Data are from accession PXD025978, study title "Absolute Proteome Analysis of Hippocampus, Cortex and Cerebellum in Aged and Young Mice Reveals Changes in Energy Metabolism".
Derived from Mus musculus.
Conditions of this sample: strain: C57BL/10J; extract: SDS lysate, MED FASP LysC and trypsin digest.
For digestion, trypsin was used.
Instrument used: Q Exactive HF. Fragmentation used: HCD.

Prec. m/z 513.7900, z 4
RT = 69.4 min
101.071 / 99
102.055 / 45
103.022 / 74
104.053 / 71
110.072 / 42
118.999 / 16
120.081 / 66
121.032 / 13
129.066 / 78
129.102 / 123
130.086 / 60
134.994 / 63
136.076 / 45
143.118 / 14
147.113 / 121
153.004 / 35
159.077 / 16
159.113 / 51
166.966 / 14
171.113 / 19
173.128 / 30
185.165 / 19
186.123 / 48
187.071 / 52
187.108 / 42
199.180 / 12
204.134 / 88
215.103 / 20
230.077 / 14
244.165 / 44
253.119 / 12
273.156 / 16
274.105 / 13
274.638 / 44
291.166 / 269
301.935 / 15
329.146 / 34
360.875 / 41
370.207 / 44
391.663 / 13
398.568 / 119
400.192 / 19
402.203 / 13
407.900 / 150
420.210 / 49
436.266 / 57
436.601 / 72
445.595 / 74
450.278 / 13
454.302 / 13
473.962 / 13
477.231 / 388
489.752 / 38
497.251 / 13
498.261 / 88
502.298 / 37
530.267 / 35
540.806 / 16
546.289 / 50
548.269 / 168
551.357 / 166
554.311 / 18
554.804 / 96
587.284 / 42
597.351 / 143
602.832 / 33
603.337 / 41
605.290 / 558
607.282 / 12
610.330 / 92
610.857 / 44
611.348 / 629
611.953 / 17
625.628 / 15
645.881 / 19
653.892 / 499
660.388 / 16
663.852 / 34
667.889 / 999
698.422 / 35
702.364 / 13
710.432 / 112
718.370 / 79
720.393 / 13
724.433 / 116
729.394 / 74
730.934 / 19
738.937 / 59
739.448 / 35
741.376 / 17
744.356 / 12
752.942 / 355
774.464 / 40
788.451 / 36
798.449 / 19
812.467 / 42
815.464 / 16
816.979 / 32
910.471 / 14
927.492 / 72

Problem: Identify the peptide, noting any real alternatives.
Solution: [Gln->pyro-Glu]-QVYRATHRLLLLGAGESGK - 0.99

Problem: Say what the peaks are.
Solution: 147.113 (y1), 204.134 (y2), 291.166 (y3), 420.210 (y4), 477.231 (y5), 548.269 (y6), 274.638 (y6++), 605.290 (y7), 718.370 (y8), 530.267 (b4), 702.364 (b6), 498.261 (b8++), 554.804 (b9++), 370.207 (b9+++), 611.348 (b10++), 407.900 (b10+++), 667.889 (b11++), 445.595 (b11+++), 724.433 (b12++), 752.942 (b13++), 502.298 (b13+++), 816.979 (b15++), 129.102 (y1-H2O), 130.086 (y1-NH3), 186.123 (y2-H2O), 187.108 (y2-NH3), 273.156 (y3-H2O), 402.203 (y4-H2O), 587.284 (y7-H2O), 489.752 (b8-NH3++), 546.289 (b9-NH3++), 602.832 (b10-NH3++), 129.066 (internal-GA), 143.118 (internal-LG-CO), 159.077 (internal-GE-CO), 171.113 (internal-LG), 187.071 (internal-GE), 274.105 (internal-GES), 101.071 (imm(Q)), 102.055 (imm(E)), 110.072 (imm(H)), 136.076 (imm(Y)), 603.337 (b10-NH3++ isotope)

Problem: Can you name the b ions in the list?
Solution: b4, b6, b8, b9, b10, b11, b12, b13 and b15.